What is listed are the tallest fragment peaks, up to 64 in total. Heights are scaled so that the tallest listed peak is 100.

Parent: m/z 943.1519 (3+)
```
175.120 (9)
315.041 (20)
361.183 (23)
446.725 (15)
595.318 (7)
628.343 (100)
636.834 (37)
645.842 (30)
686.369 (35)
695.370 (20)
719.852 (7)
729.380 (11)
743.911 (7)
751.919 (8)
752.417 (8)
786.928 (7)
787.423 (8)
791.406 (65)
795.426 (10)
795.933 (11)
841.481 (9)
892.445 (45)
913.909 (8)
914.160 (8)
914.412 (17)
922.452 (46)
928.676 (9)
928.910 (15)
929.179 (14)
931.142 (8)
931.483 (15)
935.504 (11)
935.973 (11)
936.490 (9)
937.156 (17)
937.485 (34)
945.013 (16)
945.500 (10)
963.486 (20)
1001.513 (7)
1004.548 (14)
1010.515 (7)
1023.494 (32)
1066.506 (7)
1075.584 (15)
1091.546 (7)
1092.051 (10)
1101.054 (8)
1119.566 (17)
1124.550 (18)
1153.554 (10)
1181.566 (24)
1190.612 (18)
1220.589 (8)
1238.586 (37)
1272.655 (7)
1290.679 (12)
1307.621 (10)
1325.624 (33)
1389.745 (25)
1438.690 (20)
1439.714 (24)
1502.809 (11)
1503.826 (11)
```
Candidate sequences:
  VDIR[+0.9840]KDLYANTVLSGGTTMYPGIADR | 90%
  VDIRKDLYAN[+0.9840]TVLSGGTTMYPGIADR | 10%
Localization is not certain.
Mods: citrullination on R4; Elemental formula: C123H199N33O41S; Calculated mass: 2826.4222 Da; Share of listed intensity explained: 68%
Assigned peaks (first sequence): y6 628.343, y7 791.406, y8 922.452, b11-H2O++ 636.834, y12 1238.586, b12-H2O++ 686.369, precursor-NH3+++ 937.485, y13 1325.624, y9 1023.494, b11++ 645.842, b12 1389.745, y11 1181.566, y3 361.183, y14 1438.690, b12++ 695.370, y10 1124.550, precursor-H2O+++ 937.156, b9 1075.584, b8 1004.548, b11 1290.679, b13 1502.809, b14++ isotope 795.933, b20-NH3++ 1092.051, b14++ 795.426, y13-H2O 1307.621, b7 841.481, y1 175.120, b13++ isotope 752.417, b14-NH3++ isotope 787.423, b13++ 751.919, y12-H2O 1220.589, b11-H2O 1272.655, b14-NH3++ 786.928, y14++ 719.852, b10++ 595.318, b19-NH3++ 1010.515, b20-H2O++ 1091.546

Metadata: The sample was prepared from Homo sapiens. Fragmentation method: HCD.